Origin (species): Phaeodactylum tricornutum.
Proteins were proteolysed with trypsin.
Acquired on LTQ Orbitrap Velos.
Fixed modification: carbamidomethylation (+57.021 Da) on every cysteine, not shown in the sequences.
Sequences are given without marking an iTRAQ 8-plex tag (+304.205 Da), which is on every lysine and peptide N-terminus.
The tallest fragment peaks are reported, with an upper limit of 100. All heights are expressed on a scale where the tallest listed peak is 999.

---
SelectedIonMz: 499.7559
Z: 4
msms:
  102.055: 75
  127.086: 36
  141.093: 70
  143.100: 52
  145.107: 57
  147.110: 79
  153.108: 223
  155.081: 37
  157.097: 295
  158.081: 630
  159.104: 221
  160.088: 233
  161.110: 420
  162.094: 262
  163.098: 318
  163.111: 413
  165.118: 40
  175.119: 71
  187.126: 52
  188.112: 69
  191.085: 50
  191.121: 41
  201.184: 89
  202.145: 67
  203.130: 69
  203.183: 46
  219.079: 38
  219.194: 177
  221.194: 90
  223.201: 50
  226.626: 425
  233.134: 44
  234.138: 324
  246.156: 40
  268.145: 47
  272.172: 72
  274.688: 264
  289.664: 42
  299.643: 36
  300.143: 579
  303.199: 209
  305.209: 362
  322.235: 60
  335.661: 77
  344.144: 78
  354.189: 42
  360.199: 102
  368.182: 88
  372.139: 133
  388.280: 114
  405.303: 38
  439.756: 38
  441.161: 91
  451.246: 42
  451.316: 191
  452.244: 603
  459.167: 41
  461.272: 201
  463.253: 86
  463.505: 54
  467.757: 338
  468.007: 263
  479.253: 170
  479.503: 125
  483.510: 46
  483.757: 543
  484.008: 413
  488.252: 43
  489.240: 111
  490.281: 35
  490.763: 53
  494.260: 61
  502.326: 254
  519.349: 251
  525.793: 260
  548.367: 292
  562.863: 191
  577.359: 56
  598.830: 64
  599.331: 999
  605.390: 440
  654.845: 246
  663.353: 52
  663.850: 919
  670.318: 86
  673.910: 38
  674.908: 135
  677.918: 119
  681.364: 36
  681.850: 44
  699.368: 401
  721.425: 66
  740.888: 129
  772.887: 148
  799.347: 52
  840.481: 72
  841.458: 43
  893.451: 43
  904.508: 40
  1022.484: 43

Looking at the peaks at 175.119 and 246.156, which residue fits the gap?
Observed 71.037, residue mass 71.037, matched to alanine (A).

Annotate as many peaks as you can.
mz,ion
175.119,y1
246.156,y2
360.199,y3
489.240,y4
461.272,y5 2+
525.793,y6 2+
599.331,y7 2+
663.850,y8 2+
699.368,y9 2+
772.887,y10 2+
452.244,b1
670.318,b3
904.508,y5-NH3
654.845,y8-H2O 2+
740.888,y10-CH4SO 2+
483.757,p-CH4SO 4+
102.055,immonium E
484.008,p-CH4SO 4+ isotope

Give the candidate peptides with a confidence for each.
- M(+15.99)M(+15.99)AEFEKENAR (high)